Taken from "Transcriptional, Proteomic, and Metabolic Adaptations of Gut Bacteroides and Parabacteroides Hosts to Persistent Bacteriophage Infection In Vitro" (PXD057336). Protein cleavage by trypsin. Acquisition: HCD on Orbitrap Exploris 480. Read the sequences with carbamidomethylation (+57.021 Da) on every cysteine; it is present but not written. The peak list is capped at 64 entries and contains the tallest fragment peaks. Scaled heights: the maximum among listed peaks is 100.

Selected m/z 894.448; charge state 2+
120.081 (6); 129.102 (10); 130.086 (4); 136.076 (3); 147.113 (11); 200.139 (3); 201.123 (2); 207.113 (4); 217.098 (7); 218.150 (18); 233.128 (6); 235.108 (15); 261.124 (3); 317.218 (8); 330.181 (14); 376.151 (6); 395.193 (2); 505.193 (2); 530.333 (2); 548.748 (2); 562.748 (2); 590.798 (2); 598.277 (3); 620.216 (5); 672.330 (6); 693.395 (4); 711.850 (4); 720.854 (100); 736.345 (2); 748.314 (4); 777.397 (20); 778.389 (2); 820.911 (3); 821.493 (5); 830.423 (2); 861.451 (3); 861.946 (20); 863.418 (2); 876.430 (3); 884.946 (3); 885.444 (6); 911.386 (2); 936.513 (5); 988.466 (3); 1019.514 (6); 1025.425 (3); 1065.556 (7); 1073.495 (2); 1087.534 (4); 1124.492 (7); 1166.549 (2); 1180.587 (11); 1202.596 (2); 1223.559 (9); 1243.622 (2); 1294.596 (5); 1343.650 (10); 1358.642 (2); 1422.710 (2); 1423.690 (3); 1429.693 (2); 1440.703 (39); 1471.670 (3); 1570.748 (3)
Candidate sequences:
  FSLPYDEDKYNVVAK | 99%
Modified residues: none
Elemental formula: C83H122N18O26
Monoisotopic mass: 1786.8778 Da
Share of listed intensity explained: 79%
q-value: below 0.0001
Observed mass: 1786.881 Da
Order not shown by the fragments: N11-V12
Peak identities:
120.081 Imm-F
129.102 y1-18
130.086 y1-17
136.076 Imm-Y
147.113 y1
200.139 y2-18
201.123 y2-17
207.113 a2
217.098 b2-18
218.150 y2
233.128 PY-28 internal
235.108 b2
261.124 PY internal
317.218 y3
330.181 b3-18
376.151 PYD internal
505.193 PYDE internal
530.333 y5
590.798 y10^2
620.216 PYDED internal
672.330 y11^2
693.395 y6
711.850 y12-18^2
720.854 y12^2
736.345 b12^2
748.314 PYDEDK internal
777.397 y13^2
820.911 y14^2
821.493 y7
885.444 precursor-18^2
936.513 y8
1065.556 y9
1180.587 y10
1343.650 y11
1423.690 y12-17
1440.703 y12
1471.670 b12
1570.748 b13